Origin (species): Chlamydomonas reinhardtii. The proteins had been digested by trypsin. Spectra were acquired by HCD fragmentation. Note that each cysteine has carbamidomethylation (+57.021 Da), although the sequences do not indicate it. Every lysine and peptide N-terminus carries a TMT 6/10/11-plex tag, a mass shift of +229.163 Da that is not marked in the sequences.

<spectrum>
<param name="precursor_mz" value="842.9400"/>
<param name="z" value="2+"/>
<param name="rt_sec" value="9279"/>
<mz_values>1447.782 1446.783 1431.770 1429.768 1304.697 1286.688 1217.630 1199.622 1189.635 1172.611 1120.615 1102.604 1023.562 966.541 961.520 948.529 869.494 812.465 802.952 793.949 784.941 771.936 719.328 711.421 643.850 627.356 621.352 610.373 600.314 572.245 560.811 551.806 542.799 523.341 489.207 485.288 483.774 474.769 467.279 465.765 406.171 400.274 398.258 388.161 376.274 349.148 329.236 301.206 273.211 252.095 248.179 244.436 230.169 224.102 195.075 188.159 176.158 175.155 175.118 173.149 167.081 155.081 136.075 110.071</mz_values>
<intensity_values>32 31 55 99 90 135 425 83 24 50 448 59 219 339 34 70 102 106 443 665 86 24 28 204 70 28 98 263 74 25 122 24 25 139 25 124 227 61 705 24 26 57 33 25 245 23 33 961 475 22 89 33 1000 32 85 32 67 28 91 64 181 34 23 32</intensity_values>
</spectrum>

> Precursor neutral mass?
It is 1683.865 Da, since (m/z − 1.00728) × 2 gives that value.

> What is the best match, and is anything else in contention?
  APS(+79.97)PGPGTTSFK 99%

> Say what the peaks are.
{"whole tag": 230.169, "b1": 301.206, "b3-H3PO4": 467.279, "precursor-H3PO4++": 793.949, "a1": 273.211, "y9": 1120.615, "y7": 966.541, "y3": 610.373, "y1": 376.274, "y7++": 483.774, "y8": 1023.562, "y4": 711.421, "y2": 523.341, "y11-H3PO4": 1286.688, "y9++": 560.811, "y5": 812.465, "y6": 869.494, "b5-H3PO4": 621.352, "y7-H2O": 948.529, "y11-H3PO4++": 643.850, "y7-H2O++": 474.769, "y9-H2O": 1102.604, "internal PG": 155.081, "b2": 398.258, "b5": 719.328, "y10-H3PO4": 1189.635, "y9-H2O++": 551.806}

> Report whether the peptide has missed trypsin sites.
Count: 0.